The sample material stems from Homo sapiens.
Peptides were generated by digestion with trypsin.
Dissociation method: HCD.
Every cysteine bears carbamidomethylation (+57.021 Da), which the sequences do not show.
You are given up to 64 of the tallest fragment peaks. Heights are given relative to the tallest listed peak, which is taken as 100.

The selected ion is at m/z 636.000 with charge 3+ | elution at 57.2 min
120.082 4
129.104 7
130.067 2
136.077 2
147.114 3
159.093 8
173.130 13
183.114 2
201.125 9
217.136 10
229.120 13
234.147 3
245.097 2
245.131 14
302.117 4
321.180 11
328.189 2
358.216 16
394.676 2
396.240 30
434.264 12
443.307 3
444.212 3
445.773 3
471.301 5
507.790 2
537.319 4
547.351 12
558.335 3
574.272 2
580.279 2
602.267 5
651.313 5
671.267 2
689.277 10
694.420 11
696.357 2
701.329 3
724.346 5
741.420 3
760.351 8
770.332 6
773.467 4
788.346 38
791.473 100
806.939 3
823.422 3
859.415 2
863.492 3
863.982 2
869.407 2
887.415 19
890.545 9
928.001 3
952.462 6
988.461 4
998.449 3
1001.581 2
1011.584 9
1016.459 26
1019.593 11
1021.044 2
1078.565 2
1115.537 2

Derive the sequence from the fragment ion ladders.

For the precursor at m/z 636.000 in charge state 3+, the neutral mass is 1904.978 Da.

y series from the C-terminal end, starting value H2O + H+ (19.018):
y1 147.114: +128.096 = K
y2 234.147: +87.033 = S
y3 321.180: +87.033 = S
y4 434.264: +113.084 = L/I
y5 547.351: +113.087 = L/I
y6 694.420: +147.069 = F
y7 791.473: +97.053 = P
y8 890.545: +99.072 = V
y9 1019.593: +129.048 = E
Last y ion to whole peptide (MH+): 886.39 = an unassigned stretch

Series: b; read from: N-terminus; start: a proton (1.007):
b ion 689.277: +688.270 = an unassigned stretch
b ion 788.346: +99.069 = V
b ion 887.415: +99.069 = V
b ion 1016.459: +129.044 = E
b ion 1115.537: +99.078 = V

Sequence with mass gaps: [688.270]VVEVPFLLSSK. L = Leu or Ile.

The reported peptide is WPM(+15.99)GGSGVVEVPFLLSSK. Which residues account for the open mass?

688.270 = WPM(+15.99)GGSG (calculated 688.264)
Calculated mass 1904.971 Da; observed 1904.978 Da.

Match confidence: 85%
Other candidates: PWM(+15.99)GGSGVVEVPFLLSSK (10%)
Ions assigned, assuming the first:
mz,ion
147.114,y1
234.147,y2
321.180,y3
434.264,y4
547.351,y5
694.420,y6
791.473,y7
396.240,y7 2+
890.545,y8
445.773,y8 2+
1019.593,y9
689.277,b7
788.346,b8
887.415,b9
1016.459,b10
1115.537,b11
129.104,y1-H2O
773.467,y7-H2O
1001.581,y9-H2O
671.267,b7-H2O
724.346,b8-CH4SO
770.332,b8-H2O
823.422,b9-CH4SO
869.407,b9-H2O
952.462,b10-CH4SO
998.449,b10-H2O
760.351,a8
859.415,a9
988.461,a10
173.130,LS-CO internal
183.114,LS-H2O internal
201.125,LS internal
217.136,PF-CO internal
229.120,VE internal
245.097,PM(+15.99) internal
245.131,PF internal
302.117,PM(+15.99)G internal
328.189,VVE internal
358.216,PFL internal
471.301,PFLL internal
558.335,PFLLS internal
120.082,imm(F)
159.093,imm(W)